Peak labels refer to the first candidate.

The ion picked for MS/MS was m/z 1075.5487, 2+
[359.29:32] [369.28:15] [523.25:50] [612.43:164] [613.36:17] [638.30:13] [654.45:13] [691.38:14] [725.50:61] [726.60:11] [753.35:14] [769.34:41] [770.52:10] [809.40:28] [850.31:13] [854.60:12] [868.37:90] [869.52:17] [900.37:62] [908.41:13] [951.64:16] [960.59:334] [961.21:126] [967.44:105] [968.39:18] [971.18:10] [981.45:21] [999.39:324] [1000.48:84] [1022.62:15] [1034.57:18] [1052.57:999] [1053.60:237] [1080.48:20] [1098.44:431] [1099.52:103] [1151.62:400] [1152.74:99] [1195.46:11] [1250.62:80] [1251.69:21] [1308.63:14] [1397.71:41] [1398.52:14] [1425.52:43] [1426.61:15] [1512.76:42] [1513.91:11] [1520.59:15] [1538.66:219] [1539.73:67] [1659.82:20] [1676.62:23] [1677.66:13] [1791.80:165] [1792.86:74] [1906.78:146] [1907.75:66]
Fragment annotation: 359.29: y3 | 612.43: y6 | 613.36: y6 13C | 725.50: y7 | 726.60: y7 13C | 900.37: b7 | 960.59: y17^2 | 981.45: b8-H2O | 999.39: b8 | 1000.48: b8 13C | 1052.57: y10 | 1053.60: y10 13C | 1080.48: b9-H2O | 1098.44: b9 | 1099.52: b9 13C | 1151.62: y11 | 1152.74: y11 13C | 1250.62: y12 | 1251.69: y12 13C | 1397.71: y13 | 1398.52: y13 13C | 1425.52: b12 | 1426.61: b12 13C | 1512.76: y14 | 1513.91: y14 13C | 1538.66: b13 | 1539.73: b13 13C | 1659.82: y15 | 1791.80: b16 | 1792.86: b16 13C | 1906.78: b17 | 1907.75: b17 13C
Matches:
#1 VMPYFDFVVPTELPGVDPK - 99%
Mods: none; Backbone bonds with an ion: 11 of 18; Neutral mass: 2149.083 Da

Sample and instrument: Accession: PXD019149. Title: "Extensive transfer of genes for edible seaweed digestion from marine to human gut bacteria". Sample species: Bacteroides thetaiotaomicron. Conditions of this sample: strain: 3731. Digestion of the proteins employed trypsin. Acquisition was done on LTQ Orbitrap Classic. The fragment scans are low resolution (about ±0.5 m/z).